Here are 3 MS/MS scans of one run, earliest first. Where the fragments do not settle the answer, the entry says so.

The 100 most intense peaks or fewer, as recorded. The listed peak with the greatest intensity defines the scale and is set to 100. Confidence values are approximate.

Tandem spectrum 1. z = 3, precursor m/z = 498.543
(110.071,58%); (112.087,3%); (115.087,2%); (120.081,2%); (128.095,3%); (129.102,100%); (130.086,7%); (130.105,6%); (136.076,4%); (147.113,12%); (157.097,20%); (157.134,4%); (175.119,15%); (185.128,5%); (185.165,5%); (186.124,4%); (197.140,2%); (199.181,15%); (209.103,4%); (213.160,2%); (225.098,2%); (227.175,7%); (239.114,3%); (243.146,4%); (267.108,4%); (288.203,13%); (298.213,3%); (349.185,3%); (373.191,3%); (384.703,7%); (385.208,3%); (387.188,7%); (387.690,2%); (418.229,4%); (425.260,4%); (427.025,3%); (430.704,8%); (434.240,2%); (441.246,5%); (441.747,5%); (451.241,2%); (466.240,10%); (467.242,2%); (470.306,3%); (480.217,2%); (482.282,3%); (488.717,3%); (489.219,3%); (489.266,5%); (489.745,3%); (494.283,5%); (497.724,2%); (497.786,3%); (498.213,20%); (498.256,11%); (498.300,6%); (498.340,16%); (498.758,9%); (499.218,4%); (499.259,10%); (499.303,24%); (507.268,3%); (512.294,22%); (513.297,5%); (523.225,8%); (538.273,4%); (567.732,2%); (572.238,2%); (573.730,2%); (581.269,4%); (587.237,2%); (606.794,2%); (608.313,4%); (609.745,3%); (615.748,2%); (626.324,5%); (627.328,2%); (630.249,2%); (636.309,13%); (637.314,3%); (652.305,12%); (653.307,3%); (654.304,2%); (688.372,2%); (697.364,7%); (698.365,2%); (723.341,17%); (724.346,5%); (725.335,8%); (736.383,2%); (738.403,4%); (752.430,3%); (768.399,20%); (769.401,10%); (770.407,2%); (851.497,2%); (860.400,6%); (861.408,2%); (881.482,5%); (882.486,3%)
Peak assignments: -
Candidate peptides: no peptide assigned
Seems to contain ions of: ILAAHAGVDK, 2+, precursor 497.79. Ions: y1 147.113, b2 227.175, b3 298.213, y4 418.229, y5 489.266, y6 626.324, y7 697.364, y8 768.399, y9 881.482

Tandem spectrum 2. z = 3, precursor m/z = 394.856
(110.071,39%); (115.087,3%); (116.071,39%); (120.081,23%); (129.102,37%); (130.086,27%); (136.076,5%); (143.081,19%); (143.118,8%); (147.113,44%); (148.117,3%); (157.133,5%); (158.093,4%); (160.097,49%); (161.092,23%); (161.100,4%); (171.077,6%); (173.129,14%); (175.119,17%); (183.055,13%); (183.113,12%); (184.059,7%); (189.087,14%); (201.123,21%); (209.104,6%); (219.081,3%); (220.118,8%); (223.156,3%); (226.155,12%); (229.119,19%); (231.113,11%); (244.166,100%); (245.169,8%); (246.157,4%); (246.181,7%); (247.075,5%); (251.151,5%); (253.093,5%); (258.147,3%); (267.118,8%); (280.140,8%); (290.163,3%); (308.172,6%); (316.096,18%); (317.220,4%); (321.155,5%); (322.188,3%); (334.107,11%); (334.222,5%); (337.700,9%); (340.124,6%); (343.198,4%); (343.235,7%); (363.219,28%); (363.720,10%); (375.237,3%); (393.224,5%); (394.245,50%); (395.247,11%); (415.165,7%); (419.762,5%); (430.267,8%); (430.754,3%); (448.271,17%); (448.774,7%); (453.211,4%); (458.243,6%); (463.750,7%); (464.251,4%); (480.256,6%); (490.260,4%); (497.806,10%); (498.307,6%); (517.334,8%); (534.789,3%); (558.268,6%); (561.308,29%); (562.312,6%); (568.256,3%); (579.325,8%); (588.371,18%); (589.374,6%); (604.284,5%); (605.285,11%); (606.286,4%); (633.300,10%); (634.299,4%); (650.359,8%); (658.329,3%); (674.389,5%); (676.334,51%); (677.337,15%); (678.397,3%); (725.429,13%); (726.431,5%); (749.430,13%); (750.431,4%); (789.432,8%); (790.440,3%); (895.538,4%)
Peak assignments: -
Candidate peptides: not identified

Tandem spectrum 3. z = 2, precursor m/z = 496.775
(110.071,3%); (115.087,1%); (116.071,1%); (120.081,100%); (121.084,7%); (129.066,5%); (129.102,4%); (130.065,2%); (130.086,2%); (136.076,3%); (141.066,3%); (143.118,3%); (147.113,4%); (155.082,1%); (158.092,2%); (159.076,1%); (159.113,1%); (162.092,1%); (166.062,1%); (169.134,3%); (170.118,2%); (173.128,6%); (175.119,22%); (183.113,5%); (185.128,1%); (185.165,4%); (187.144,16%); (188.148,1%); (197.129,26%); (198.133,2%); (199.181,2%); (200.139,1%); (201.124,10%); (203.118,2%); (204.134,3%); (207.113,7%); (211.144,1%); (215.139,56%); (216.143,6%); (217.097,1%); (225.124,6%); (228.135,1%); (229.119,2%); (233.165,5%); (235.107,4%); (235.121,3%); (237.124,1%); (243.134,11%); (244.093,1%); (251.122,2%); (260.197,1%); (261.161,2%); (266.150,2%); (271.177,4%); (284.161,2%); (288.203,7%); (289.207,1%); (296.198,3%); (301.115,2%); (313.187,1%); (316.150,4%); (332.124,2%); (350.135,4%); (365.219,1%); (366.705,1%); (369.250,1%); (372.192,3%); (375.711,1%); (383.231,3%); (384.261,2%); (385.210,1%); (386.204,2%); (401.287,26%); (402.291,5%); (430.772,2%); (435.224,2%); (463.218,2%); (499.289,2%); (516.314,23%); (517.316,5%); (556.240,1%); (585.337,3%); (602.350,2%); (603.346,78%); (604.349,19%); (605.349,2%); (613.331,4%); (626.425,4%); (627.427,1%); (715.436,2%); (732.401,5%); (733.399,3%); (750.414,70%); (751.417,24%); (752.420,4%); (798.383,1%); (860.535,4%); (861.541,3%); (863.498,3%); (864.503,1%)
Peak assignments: [(175.119, "y1 +R"), (288.203, "y2 +I"), (401.287, "y3 +L"), (516.314, "y4 +D"), (603.346, "y5 +S"), (750.414, "y6 +F"), (375.711, "y6^2+"), (863.498, "y7 +L"), (243.134, "b2 +EL"), (158.092, "y1-17"), (271.177, "y2-17"), (384.261, "y3-17"), (499.289, "y4-17"), (585.337, "y5-18"), (732.401, "y6-18"), (366.705, "y6-18^2+"), (225.124, "b2-18"), (372.192, "b3-18"), (215.139, "a2"), (201.124, "internal-DL-28"), (207.113, "internal-FS-28"), (217.097, "internal-FS-18"), (229.119, "internal-DL"), (233.165, "internal-LF-28"), (235.107, "internal-FS"), (261.161, "internal-LF"), (316.150, "internal-SDL"), (332.124, "internal-FSD-18"), (350.135, "internal-FSD"), (463.218, "internal-LFSD"), (120.081, "imm F"), (121.084, "imm F M+1"), (216.143, "a2 M+1"), (289.207, "y2 M+1"), (402.291, "y3 M+1"), (517.316, "y4 M+1"), (604.349, "y5 M+1"), (605.349, "y5 M+2"), (733.399, "y6-18 M+1"), (751.417, "y6 M+1"), (752.420, "y6 M+2"), (864.503, "y7 M+1")]
Candidate peptides: {"ELFSDLIR": "99%"}
Protein's organism: Dehalobacter restrictus

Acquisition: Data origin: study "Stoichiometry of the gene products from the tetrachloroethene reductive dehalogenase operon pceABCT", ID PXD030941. Material from Dehalobacter restrictus was analysed. enzyme=trypsin. Acquisition details: instrument Orbitrap Exploris 480, fragmentation HCD.